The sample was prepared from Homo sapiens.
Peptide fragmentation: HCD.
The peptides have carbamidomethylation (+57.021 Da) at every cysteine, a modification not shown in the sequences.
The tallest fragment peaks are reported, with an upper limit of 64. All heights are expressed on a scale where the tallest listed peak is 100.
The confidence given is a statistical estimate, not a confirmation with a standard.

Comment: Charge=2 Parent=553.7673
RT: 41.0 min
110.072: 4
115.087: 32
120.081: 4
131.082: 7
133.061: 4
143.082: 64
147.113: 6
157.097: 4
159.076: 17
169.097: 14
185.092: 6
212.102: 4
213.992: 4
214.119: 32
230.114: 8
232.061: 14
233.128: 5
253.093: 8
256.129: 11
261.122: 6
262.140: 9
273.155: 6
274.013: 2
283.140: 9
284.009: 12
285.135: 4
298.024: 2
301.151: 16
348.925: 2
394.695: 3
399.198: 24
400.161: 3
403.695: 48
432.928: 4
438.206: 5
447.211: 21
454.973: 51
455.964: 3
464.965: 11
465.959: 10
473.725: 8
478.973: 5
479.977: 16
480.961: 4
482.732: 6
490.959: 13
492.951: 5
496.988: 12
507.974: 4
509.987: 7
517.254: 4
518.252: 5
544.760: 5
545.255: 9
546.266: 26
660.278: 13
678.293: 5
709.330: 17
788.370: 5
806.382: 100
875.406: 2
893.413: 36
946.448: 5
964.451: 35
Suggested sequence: AAASPYFHDK, high
Molecular formula: C51H71N13O15
Precursor error: +0.7 ppm
Explained intensity: 75%
Organism: Homo sapiens
Measured neutral mass: 1105.520 Da
Annotated peaks: imm. H = 110.072, a2 = 115.087, imm. F = 120.081, internal AS-CO = 131.082, b2 = 143.082, y1 = 147.113, internal SP-CO = 157.097, internal AS = 159.076, internal SP = 185.092, internal AAS-H2O = 212.102, b3 = 214.119, internal AAS = 230.114, internal PY-CO = 233.128, internal HD = 253.093, internal ASP = 256.129, internal PY = 261.122, y2 = 262.140, a4 = 273.155, b4-H2O = 283.140, internal FH = 285.135, b4 = 301.151, y3 = 399.198, internal FHD = 400.161, y6++ = 403.695, y7-H2O++ = 438.206, y7++ = 447.211, y8-H2O++ = 473.725, y8++ = 482.732, y9++ = 518.252, p-H2O++ = 544.760, p-NH3++ = 545.255, y4 = 546.266, internal PYFHD = 660.278, y5 = 709.330, y6-H2O = 788.370, y6 = 806.382, y7-H2O = 875.406, y7 = 893.413, y8-H2O = 946.448, y8 = 964.451